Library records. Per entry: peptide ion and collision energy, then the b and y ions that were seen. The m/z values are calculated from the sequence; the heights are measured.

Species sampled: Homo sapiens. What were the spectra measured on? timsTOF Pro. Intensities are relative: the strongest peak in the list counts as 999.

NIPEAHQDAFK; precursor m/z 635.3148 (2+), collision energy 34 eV
480.245, 999 (y4)
1042.495, 999 (y9)
745.363, 635 (y6)
608.304, 550 (y5)
294.181, 533 (y2)
816.400, 398 (y7)

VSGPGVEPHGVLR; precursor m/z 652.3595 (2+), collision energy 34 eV
678.405, 999 (y6)
963.537, 546 (y9)
398.203, 301 (b5)
288.203, 281 (y2)
807.447, 275 (y7)
444.293, 232 (y4)
497.272, 232 (b6)
581.352, 232 (y5)
626.314, 228 (b7)
1117.611, 189 (y11)
906.516, 185 (y8)
1204.643, 119 (y12)
1060.590, 106 (y10)

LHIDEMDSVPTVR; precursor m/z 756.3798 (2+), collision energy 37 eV
941.403, 999 (b8)
739.344, 462 (b6)
479.261, 458 (b4)
274.187, 423 (y2)
658.388, 423 (y6)
1261.609, 401 (y11)
854.371, 380 (b7)
571.356, 340 (y5)
375.235, 323 (y3)
472.288, 275 (y4)
1040.472, 257 (b9)
608.304, 231 (b5)
1033.498, 201 (y9)
1148.525, 201 (y10)
904.456, 170 (y8)

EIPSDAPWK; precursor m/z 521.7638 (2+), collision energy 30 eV
501.282, 999 (y4)
616.309, 790 (y5)
703.341, 628 (y6)
430.245, 497 (y3)
800.394, 497 (y7)
333.192, 314 (y2)

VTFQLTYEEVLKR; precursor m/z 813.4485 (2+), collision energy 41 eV
773.452, 999 (y6)
936.515, 970 (y7)
476.250, 809 (b4)
1111.531, 752 (b9)
690.382, 599 (b6)
1278.705, 466 (y10)
1037.563, 428 (y8)
515.366, 400 (y4)
1150.647, 390 (y9)
589.334, 295 (b5)
644.409, 95 (y5)

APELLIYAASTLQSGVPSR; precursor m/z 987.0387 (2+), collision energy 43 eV
1031.548, 999 (y10)
359.204, 941 (y3)
1336.686, 834 (y13)
1029.562, 766 (b10)
730.384, 679 (y7)
1173.622, 669 (y12)
800.455, 611 (b7)
942.529, 572 (b9)
411.224, 553 (b4)
524.308, 466 (b5)
871.492, 427 (b8)

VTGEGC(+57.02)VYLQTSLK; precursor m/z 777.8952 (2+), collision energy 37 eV
852.483, 999 (y7)
979.455, 573 (b9)
951.551, 478 (y8)
703.308, 452 (b7)
1168.603, 392 (y10)
689.419, 388 (y6)
448.277, 314 (y4)
1295.594, 310 (b12)
1354.667, 297 (y12)
576.335, 284 (y5)
1297.646, 99 (y11)

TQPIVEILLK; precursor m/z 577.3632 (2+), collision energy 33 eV
260.197, 999 (y2)
615.408, 887 (y5)
714.476, 887 (y6)
924.613, 876 (y8)
668.361, 853 (b6)
327.166, 831 (b3)
486.365, 763 (y4)
827.560, 326 (y7)
440.250, 270 (b4)

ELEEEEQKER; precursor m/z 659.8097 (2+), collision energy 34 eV
560.315, 999 (y4)
432.257, 550 (y3)
818.400, 510 (y6)
947.443, 389 (y7)
1076.485, 348 (y8)
689.358, 318 (y5)
243.134, 293 (b2)
1015.458, 242 (b8)
630.262, 187 (b5)